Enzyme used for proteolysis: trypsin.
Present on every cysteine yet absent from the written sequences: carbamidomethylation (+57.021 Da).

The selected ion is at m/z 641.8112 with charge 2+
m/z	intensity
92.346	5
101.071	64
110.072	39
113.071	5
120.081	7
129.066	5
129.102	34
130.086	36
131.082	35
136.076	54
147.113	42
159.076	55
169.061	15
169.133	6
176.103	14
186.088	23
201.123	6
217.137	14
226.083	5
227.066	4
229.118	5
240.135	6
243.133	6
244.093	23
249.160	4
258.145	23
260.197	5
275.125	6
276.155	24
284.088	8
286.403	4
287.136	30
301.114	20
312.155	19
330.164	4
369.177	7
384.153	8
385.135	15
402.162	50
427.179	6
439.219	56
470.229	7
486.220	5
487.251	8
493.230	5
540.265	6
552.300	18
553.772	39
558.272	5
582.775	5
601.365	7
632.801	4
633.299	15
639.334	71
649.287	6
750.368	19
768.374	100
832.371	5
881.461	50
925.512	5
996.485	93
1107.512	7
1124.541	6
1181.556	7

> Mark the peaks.
Q immonium (101.071), y1-H2O (129.102), y1-NH3 (130.086), a2 (131.082), Y immonium (136.076), y1 (147.113), b2 (159.076), int(GQ) (186.088), int(SL) (201.123), int(DI) (229.118), int(IE) (243.133), int(QD) (244.093), y2-H2O (258.145), y2 (276.155), b3 (287.136), int(GQD) (301.114), int(IES-H2O) (312.155), int(IES) (330.164), b4-H2O (384.153), b4-NH3 (385.135), b4 (402.162), y3 (439.219), int(QDIE) (486.220), int(ESLY) (493.230), y4 (552.300), y9-H2O^2 (553.772), y10-NH3^2 (582.775), precursor-H2O^2 (632.801), precursor-NH3^2 (633.299), y5 (639.334), y6-H2O (750.368), y6 (768.374), y7 (881.461), y8 (996.485), y9-NH3 (1107.512), y9 (1124.541), y10 (1181.556)

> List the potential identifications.
TGQDIESLYEK (99%)

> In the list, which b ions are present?
b2, b3 and b4.